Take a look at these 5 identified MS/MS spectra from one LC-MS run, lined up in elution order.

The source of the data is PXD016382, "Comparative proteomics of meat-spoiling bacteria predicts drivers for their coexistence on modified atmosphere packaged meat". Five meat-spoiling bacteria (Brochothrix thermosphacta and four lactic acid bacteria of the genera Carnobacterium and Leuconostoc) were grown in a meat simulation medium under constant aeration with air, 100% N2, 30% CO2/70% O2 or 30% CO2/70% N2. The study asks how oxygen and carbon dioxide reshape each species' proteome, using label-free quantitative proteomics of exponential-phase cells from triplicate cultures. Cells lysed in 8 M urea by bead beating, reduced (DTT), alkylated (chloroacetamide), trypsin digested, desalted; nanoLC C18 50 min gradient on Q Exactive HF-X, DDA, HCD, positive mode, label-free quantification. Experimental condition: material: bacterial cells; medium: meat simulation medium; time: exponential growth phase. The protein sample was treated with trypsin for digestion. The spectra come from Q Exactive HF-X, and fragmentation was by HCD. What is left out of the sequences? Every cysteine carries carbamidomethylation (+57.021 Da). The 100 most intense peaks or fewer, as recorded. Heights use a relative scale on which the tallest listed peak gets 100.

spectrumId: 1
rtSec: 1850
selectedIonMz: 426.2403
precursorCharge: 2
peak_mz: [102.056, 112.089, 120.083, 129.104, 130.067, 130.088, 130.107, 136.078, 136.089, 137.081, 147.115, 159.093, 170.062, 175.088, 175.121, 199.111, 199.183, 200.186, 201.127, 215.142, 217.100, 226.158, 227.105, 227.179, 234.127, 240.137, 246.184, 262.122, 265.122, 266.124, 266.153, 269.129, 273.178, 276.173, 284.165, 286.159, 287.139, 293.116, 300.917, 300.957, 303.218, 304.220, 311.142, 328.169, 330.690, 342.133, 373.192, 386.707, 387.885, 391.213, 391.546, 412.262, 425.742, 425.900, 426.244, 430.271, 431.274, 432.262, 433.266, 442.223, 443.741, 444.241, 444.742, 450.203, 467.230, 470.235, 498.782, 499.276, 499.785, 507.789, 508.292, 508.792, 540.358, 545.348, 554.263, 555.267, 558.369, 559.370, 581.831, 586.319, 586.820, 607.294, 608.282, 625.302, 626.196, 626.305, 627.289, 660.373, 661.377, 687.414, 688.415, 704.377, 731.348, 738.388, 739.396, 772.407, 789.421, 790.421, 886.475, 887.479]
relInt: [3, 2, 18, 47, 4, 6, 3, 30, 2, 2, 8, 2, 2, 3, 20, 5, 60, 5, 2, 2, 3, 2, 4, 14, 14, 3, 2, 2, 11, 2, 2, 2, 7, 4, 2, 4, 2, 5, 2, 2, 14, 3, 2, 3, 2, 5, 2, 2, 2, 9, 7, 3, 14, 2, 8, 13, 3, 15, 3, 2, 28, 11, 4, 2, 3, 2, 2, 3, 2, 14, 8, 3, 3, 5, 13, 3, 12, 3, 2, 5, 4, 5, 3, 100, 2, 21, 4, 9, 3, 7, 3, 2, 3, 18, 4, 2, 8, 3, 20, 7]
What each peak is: 175.121 y1, 467.230 y3, 554.263 y4, 625.302 y5, 738.388 y6, 227.179 b2, 287.139 y2-NH3, 450.203 y3-NH3, 607.294 y5-H2O, 608.282 y5-NH3, 199.183 a2, 426.244 parent²⁺, 102.056 immonium E, 112.089 immonium R-NH3, 136.078 immonium Y, 137.081 immonium Y iso1, 200.186 a2 iso1, 555.267 y4 iso1, 626.305 y5 iso1, 739.396 y6 iso1
Hits:
  IIASYER: very strong, 99%
Likely interfering peptide: NFKPEDIEKR [z=3] - 262.122 b2, 303.218 y2, 432.262 y3, 545.348 y4, 660.373 y5, 731.348 b6, 789.421 y6, 886.475 y7

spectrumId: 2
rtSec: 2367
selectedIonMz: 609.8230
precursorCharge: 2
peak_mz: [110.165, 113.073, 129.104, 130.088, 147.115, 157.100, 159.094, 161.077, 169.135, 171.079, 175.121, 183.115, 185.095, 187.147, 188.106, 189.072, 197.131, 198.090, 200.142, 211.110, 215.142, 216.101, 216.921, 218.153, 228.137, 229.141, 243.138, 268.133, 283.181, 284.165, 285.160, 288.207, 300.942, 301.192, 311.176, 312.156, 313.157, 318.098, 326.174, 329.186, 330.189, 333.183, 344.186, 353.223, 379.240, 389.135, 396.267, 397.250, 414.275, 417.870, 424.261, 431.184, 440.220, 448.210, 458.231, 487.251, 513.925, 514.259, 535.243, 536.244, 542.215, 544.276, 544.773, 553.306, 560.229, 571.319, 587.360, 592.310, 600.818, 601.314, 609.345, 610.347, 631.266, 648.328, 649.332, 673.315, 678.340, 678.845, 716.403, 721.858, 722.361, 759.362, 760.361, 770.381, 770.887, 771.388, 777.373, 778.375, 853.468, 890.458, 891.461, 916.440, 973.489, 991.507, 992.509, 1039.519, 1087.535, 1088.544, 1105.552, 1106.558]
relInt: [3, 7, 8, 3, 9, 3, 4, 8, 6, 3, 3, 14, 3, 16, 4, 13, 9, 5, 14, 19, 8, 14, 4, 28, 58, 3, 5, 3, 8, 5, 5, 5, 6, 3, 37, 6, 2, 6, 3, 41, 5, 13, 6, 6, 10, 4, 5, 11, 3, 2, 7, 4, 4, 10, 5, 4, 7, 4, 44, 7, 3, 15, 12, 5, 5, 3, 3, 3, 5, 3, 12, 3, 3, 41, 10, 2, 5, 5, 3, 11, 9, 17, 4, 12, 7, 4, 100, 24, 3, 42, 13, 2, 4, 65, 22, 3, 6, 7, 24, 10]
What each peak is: 147.115 y1, 218.153 y2, 333.183 y3, 448.210 y4, 535.243 y5, 648.328 y6, 777.373 y7, 890.458 y8, 991.507 y9, 1105.552 y10, 228.137 b2, 329.186 b3, 571.319 b5, 129.104 y1-H2O, 130.088 y1-NH3, 431.184 y4-NH3, 759.362 y7-H2O, 973.489 y9-H2O, 487.251 y9-H2O²⁺, 1087.535 y10-H2O, 544.276 y10-H2O²⁺, 211.110 b2-NH3, 311.176 b3-H2O, 312.156 b3-NH3, 424.261 b4-H2O, 553.306 b5-H2O, 200.142 a2, 301.192 a3, 600.818 parent-H2O²⁺, 187.147 TI-CO internal, 188.106 NT-CO internal, 197.131 TI-H2O internal, 198.090 NT-H2O internal, 215.142 TI internal, 216.101 NT internal, 243.138 IE internal, 318.098 SDD internal, 326.174 TIE-H2O internal, 344.186 TIE internal, 389.135 SDDA internal, 458.231 NTIE internal, 229.141 b2 iso1, 313.157 b3-NH3 iso1, 330.189 b3 iso1, 536.244 y5 iso1, 544.773 y10-H2O²⁺ iso1, 601.314 parent-H2O²⁺ iso1, 649.332 y6 iso1, 760.361 y7-H2O iso1, 778.375 y7 iso1, 891.461 y8 iso1, 992.509 y9 iso1, 1088.544 y10-H2O iso1, 1106.558 y10 iso1
Hits:
  INTIEISDDAK: very strong, 99%

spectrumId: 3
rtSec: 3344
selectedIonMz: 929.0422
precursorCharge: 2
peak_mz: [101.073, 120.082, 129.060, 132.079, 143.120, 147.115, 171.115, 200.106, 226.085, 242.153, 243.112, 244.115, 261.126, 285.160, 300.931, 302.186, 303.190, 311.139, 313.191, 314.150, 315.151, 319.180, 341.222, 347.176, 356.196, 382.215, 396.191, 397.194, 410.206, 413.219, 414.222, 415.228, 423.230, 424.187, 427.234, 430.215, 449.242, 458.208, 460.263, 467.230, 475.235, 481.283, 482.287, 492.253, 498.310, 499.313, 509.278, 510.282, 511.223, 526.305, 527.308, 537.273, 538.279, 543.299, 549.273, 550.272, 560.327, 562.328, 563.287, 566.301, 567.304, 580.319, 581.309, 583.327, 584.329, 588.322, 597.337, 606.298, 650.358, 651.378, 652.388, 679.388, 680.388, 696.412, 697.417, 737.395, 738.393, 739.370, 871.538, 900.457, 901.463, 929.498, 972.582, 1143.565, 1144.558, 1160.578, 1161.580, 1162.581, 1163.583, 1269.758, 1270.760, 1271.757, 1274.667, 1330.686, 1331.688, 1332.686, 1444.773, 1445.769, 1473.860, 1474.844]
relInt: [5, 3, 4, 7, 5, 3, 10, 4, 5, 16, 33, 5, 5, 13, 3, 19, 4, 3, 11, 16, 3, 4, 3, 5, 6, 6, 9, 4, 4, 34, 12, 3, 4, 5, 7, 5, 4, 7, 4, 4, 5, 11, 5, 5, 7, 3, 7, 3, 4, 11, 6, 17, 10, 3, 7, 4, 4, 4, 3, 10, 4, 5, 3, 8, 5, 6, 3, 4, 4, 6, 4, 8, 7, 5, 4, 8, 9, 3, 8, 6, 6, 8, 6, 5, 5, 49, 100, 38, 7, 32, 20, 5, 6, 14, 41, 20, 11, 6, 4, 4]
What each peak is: 147.115 y1, 449.242 y4, 562.328 y5, 871.538 y8, 972.582 y9, 1269.758 y12, 1473.860 y14, 242.153 b2, 313.191 b3, 588.322 b6, 560.327 a6, 101.073 immonium Q, 120.082 immonium F, 1270.760 y12 iso1, 1271.757 y12 iso2
Hits:
  IQAAGFPTVTPIVITNSK: strong, 90%
Likely interfering peptide: VANQIGIPYYSINFEK [z=2] - 171.115 b2, 285.160 b3, 413.219 b4, 423.230 y3, 526.305 b5, 537.273 y4, 583.327 b6, 650.358 y5, 696.412 b7, 737.395 y6, 900.457 y7, 1160.578 y9, 1330.686 y11

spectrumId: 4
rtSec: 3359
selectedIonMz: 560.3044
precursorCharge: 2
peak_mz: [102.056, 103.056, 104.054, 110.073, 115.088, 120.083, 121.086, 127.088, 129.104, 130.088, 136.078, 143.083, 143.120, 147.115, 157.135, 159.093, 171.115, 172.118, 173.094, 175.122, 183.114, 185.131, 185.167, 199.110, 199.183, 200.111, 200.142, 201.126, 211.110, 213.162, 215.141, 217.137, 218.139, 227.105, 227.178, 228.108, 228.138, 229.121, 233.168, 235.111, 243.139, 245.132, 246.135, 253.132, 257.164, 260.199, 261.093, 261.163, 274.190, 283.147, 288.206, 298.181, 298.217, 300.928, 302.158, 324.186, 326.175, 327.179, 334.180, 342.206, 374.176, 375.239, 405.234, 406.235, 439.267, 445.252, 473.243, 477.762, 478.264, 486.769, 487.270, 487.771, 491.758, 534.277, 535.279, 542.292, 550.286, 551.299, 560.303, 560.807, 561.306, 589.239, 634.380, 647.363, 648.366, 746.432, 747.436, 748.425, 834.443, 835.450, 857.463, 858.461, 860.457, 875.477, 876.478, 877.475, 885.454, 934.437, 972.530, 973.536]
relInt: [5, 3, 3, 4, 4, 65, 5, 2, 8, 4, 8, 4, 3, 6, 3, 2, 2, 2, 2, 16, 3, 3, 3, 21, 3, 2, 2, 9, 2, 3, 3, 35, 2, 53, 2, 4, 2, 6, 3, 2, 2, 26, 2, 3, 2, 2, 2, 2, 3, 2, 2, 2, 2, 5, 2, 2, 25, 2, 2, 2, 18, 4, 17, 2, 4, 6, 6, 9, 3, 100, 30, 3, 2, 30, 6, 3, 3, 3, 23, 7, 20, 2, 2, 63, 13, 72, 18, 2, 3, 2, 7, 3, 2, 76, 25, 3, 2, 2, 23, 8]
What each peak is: 175.122 y1, 274.190 y2, 405.234 y3, 534.277 y4, 647.363 y5, 324.186 y5²⁺, 746.432 y6, 875.477 y7, 972.530 y8, 486.769 y8²⁺, 245.132 b2, 374.176 b3, 473.243 b4, 257.164 y2-NH3, 857.463 y7-H2O, 477.762 y8-H2O²⁺, 217.137 a2, 445.252 a4, 551.299 parent-H2O²⁺, 560.303 parent²⁺, 185.167 VL-CO internal, 199.110 PE-CO internal, 201.126 EV-CO internal, 211.110 EV-H2O internal, 213.162 VL internal, 215.141 LE-CO internal, 227.105 PE internal, 229.121 EV internal, 243.139 LE internal, 261.093 EM internal, 326.175 PEV internal, 342.206 EVL internal, 102.056 immonium E, 104.054 immonium M, 120.083 immonium F, 121.086 immonium F iso1, 200.111 PE-CO internal iso1, 218.139 a2 iso1, 228.108 PE internal iso1, 246.135 b2 iso1, 327.179 PEV internal iso1, 406.235 y3 iso1, 478.264 y8-H2O²⁺ iso1, 487.270 y8²⁺ iso1, 487.771 y8²⁺ iso2, 535.279 y4 iso1, 560.807 parent²⁺ iso1, 648.366 y5 iso1, 747.436 y6 iso1, 858.461 y7-H2O iso1, 876.478 y7 iso1, 877.475 y7 iso2, 973.536 y8 iso1
Hits:
  FPEVLEMVR: very strong, 99%

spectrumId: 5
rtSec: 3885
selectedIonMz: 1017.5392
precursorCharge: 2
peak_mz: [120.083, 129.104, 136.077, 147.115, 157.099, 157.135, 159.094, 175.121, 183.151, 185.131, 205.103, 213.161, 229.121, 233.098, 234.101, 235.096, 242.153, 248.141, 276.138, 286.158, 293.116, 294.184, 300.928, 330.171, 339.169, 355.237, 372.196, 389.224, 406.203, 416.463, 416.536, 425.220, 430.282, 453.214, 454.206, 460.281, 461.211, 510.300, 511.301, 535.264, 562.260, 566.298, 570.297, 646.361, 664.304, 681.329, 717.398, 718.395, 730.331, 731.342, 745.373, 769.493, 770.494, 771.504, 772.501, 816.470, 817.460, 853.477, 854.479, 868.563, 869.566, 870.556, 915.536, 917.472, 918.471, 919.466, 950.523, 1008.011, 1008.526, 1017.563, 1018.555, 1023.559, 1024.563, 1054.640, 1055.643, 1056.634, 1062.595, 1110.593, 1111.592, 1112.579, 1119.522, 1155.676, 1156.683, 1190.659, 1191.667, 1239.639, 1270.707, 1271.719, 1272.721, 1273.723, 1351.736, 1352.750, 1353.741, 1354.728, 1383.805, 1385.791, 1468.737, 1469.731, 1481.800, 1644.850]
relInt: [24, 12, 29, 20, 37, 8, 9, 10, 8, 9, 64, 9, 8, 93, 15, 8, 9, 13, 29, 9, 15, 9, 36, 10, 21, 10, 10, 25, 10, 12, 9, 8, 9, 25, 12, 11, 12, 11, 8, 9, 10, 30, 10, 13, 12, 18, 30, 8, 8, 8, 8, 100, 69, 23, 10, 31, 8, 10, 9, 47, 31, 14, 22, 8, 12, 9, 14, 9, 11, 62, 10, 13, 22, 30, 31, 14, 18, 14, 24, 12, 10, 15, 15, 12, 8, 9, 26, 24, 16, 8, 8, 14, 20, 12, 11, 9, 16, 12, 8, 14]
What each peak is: 175.121 y1, 430.282 y4, 646.361 y6, 717.398 y7, 816.470 y8, 915.536 y9, 1062.595 y10, 1190.659 y11, 1353.741 y12, 339.169 b3, 453.214 b4, 566.298 b5, 681.329 b6, 1119.522 b9, 664.304 b6-NH3, 425.220 a4, 1008.526 parent-H2O²⁺, 330.171 TDL internal, 120.083 immonium F, 136.077 immonium Y, 718.395 y7 iso1, 1191.667 y11 iso1
Hits:
  (-17.03)-QVQNLDYQFVVATDLAAR: strong, 90%